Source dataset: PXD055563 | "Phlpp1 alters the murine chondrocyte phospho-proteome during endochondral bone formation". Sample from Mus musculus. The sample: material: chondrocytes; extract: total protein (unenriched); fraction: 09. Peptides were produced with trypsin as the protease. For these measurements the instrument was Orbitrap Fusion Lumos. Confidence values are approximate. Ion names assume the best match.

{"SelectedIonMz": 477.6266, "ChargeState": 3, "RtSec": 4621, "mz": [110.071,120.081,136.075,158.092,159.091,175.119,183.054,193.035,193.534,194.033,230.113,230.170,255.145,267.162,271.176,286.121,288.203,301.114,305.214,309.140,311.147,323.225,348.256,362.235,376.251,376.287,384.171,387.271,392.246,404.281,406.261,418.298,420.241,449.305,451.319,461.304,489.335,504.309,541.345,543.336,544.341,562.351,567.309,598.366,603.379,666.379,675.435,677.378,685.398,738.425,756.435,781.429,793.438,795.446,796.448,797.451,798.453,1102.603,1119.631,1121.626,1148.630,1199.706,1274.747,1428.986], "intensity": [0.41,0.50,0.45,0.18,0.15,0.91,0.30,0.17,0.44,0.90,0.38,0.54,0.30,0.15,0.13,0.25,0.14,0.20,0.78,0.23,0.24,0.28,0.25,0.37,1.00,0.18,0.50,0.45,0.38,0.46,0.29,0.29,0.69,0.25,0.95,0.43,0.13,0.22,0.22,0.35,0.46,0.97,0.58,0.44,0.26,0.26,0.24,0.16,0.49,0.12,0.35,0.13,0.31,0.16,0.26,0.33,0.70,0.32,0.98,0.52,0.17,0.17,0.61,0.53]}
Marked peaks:
562.351: b3
175.119: y1
305.214: cleaved tag
685.398: y7
544.341: b3-H2O
598.366: y6
461.304: b2
362.235: b1
756.435: y8
255.145: y2-NH3
675.435: b4
541.345: y5
158.092: y1-NH3
271.176: y5²⁺
738.425: y8-H2O
Match: [+304.2071]-GVTIASGGVLPR (0.99)
Elemental formula: C57[13C]7H112N16[15N]2O18; Calculated mass: 1429.8578 Da; Error: +0.2 ppm; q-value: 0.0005; Observed mass: 1429.858 Da